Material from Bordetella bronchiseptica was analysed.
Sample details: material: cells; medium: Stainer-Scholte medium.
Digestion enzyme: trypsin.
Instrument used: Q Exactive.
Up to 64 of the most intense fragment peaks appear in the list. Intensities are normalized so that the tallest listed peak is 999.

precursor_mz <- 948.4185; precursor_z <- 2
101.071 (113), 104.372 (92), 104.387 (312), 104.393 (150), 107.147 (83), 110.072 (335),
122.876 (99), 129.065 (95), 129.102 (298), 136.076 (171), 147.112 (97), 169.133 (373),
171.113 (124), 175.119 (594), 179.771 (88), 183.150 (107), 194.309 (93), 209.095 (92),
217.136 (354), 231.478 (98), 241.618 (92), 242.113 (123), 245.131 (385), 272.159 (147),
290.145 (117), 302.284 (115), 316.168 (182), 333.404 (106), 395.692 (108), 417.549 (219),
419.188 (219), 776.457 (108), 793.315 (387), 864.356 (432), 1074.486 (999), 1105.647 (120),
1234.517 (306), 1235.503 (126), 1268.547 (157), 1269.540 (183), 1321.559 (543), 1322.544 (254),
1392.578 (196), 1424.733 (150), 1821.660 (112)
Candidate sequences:
1. LMASTASC(+57.02)PIAGMADEDR | 0.99
Calculated mass: 1894.8223 Da
Precursor mass error: +0.1 ppm
Bonds covered: 11 of 17
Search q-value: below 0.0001
Organism: Bordetella bronchiseptica
Observed mass: 1894.822 Da
Order not shown by the fragments: L1-M2, S4-T5, P9-I10, G12-D15
What each peak is: int AG-CO 101.071 | int AG 129.065 | y1 175.119 | a2 217.136 | b2 245.131 | y2 290.145 | b3 316.168 | y3 419.188 | y7 793.315 | y8 864.356 | y10 1074.486 | y11 1234.517 | y12 1321.559 | y13 1392.578